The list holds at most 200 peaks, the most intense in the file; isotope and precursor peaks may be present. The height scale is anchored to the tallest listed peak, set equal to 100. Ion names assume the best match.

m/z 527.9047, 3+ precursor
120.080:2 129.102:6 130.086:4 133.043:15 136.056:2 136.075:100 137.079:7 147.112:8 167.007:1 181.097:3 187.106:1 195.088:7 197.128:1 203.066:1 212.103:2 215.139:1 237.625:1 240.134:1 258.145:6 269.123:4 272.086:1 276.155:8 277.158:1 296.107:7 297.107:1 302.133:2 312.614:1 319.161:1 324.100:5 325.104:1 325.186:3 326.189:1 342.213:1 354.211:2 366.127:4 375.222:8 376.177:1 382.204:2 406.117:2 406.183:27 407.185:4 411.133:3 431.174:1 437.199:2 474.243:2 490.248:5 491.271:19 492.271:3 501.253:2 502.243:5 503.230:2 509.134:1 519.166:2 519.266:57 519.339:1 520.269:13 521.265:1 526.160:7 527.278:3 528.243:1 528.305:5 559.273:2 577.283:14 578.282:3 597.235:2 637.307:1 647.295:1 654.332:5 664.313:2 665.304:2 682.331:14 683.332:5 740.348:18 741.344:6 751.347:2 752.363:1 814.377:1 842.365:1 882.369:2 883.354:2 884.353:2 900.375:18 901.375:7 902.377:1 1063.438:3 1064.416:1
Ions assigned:
imm Y	136.08
b5	519.27
b4	406.18
a5	491.27
y7	900.38
y6	740.35
imm C(cam)	133.04
y5	577.28
b6	682.33
b5 isotope	520.27
y1	147.11
y2	276.16
y3	375.22
internal YC[+57.0215]-CO	296.11
internal C[+57.0215]YSD	526.16
y7 isotope	901.38
imm Y isotope	137.08
b2	195.09
y1-H2O	129.10
y2-H2O	258.15
b6 isotope	683.33
internal YC[+57.0215]	324.10
b5-NH3	502.24
y4	490.25
a6	654.33
b4 isotope	407.19
internal YSD	366.13
y1-NH3	130.09
internal GPN	269.12
y5 isotope	578.28
a5 isotope	492.27
internal PNL	325.19
internal C[+57.0215]YS	411.13
y8	1063.44
internal SDV	302.13
b5-H2O	501.25
y5-H2O	559.27
b6-H2O	664.31
y7-NH3	883.35
b6-NH3	665.30
y7-NH3 isotope	884.35
y7-H2O	882.37
internal PN	212.10
y7 2nd isotope	902.38
internal SDVE	431.17
b7	842.37
internal SD	203.07
internal PNL isotope	326.19
internal YC[+57.0215]-CO isotope	297.11
internal YC[+57.0215] isotope	325.10
y2 isotope	277.16
Candidate sequences:
  HGPNLYC[+57.0215]YSDVEK: 99%
Monoisotopic mass: 1580.6929 Da
Error: -0.4 ppm
Matched intensity: 88%
Organism: Homo sapiens
Measured neutral mass: 1580.692 Da
Cleavage: one end was not made by the enzyme
Order taken from the database: H1-G2, P3-N4

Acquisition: Sample: Homo sapiens. Sample conditions: material: L-PRF conditioned medium; extract: conditioned medium, 3 kDa ultrafiltration. The sample was digested using trypsin. MS instrument: LTQ Orbitrap Elite | fragmentation: HCD.